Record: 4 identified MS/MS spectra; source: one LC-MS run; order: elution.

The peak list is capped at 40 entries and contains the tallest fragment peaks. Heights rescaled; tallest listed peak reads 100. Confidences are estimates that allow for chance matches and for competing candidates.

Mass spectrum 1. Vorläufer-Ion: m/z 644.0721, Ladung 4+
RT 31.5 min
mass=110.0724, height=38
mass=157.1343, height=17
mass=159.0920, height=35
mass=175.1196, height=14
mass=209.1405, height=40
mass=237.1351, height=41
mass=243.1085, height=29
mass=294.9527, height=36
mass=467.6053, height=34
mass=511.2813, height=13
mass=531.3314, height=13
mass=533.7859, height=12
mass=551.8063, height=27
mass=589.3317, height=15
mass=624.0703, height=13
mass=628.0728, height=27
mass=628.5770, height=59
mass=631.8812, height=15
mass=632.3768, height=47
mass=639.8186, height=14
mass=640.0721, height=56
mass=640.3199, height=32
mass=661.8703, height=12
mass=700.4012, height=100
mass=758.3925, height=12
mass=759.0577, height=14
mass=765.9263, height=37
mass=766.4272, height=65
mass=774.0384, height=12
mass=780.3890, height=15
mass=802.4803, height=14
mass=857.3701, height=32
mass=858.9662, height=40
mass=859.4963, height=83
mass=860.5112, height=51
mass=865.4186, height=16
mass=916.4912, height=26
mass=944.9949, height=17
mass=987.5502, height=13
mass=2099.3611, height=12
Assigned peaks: 110.0724 = immonium H, 159.0920 = immonium W, 175.1196 = y1, 209.1405 = a2, 237.1351 = b2, 628.0728 = p-CH4SO(4+), 631.8812 = y10(2+), 639.8186 = p-NH3(4+), 700.4012 = y11(2+), 765.9263 = y12(2+), 766.4272 = y12(2+) isotope, 857.3701 = b8, 858.9662 = y13(2+)
Rank 1: HVM[+15.9949]SNTGNWMHIRYQSKLQAR, highly likely

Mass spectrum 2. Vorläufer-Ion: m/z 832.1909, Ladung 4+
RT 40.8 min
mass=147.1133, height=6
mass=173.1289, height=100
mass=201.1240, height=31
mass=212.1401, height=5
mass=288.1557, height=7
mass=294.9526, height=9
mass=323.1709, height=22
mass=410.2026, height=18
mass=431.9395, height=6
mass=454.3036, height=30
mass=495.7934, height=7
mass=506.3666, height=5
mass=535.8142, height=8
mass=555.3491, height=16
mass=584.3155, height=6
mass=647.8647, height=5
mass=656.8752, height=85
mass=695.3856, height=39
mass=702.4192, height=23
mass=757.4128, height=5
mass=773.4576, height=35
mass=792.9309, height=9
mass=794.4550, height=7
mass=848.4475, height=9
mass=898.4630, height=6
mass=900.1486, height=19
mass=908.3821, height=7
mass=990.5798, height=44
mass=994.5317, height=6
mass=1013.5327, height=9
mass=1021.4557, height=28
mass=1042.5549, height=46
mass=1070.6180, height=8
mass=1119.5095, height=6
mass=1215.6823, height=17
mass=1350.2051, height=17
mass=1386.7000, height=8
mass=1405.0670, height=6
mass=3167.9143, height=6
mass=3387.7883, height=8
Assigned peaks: 147.1133 = y1, 173.1289 = a2, 201.1240 = b2, 288.1557 = b3, 323.1709 = internal PPQ, 410.2026 = internal SPPQ, 495.7934 = y9(2+), 647.8647 = y12-H2O(2+), 656.8752 = y12(2+), 695.3856 = y6, 757.4128 = y15(2+), 792.9309 = y16(2+), 794.4550 = y7, 898.4630 = b18-NH3(2+), 900.1486 = y26(3+), 990.5798 = y9, 994.5317 = y29(3+), 1013.5327 = y30(3+), 1042.5549 = y31(3+), 1215.6823 = y11
Rank 1: SISGPSVGVMEMRSPLLAGGSPPQPVVPAHKDK, highly likely

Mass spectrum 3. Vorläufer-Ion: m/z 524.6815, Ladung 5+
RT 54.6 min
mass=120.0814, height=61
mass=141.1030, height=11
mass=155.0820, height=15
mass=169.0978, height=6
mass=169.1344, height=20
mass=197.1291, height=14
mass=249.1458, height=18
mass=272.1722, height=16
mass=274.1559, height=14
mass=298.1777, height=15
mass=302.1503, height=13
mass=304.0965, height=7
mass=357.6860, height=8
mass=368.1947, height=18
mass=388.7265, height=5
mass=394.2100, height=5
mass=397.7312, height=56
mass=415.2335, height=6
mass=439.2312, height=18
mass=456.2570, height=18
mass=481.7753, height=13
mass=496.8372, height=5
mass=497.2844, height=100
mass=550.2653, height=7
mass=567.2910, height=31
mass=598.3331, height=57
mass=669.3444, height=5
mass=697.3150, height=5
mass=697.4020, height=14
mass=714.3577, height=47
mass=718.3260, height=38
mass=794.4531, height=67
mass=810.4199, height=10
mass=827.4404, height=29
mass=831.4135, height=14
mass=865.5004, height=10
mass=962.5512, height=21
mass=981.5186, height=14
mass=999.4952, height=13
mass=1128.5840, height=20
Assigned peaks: 120.0814 = immonium F, 141.1030 = internal PA-CO, 155.0820 = b2, 169.0978 = internal PA, 169.1344 = internal PV-CO, 197.1291 = internal PV, 249.1458 = y4(2+), 272.1722 = y2, 298.1777 = internal PVT, 302.1503 = internal PGF, 304.0965 = internal MGD, 368.1947 = b4, 388.7265 = y7-H2O(2+), 397.7312 = y7(2+), 415.2335 = internal FLPG, 439.2312 = b5, 481.7753 = y9(2+), 497.2844 = y4, 550.2653 = b6-NH3, 567.2910 = b6, 598.3331 = y5, 697.4020 = y6, 714.3577 = b7, 794.4531 = y7, 810.4199 = b8-NH3, 827.4404 = b8, 962.5512 = y9, 981.5186 = b10, 1128.5840 = b11
Rank 1: PGVNAQFLPGFLMGDLPAPVTPQPR, almost certain

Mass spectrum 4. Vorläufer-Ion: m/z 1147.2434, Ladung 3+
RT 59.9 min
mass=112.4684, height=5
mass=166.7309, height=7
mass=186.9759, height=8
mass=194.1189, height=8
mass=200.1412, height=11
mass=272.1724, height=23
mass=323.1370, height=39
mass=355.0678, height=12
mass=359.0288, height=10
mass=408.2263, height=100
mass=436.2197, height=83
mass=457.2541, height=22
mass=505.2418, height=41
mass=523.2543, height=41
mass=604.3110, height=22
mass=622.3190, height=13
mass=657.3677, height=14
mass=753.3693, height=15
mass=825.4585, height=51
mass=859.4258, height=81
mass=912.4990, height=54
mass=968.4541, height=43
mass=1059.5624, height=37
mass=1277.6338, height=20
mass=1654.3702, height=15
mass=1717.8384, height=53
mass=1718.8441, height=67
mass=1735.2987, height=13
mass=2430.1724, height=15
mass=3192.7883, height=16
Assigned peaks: 272.1724 = y2, 323.1370 = b3, 408.2263 = a4, 436.2197 = b4, 457.2541 = y4, 505.2418 = b5-H2O, 523.2543 = b5, 604.3110 = b6-H2O, 622.3190 = b6, 657.3677 = y6, 753.3693 = b7, 825.4585 = y8, 859.4258 = y17(2+), 912.4990 = y9, 968.4541 = b9, 1059.5624 = y10, 1717.8384 = y17, 1718.8441 = y17 isotope
Rank 1: [-17.0265]-QPNISVMQSPLVGVTSTPGTGQSMFSPASIGQPR, highly likely

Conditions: The material is from Homo sapiens. Proteins were subjected to digestion with trypsin. These are HCD spectra.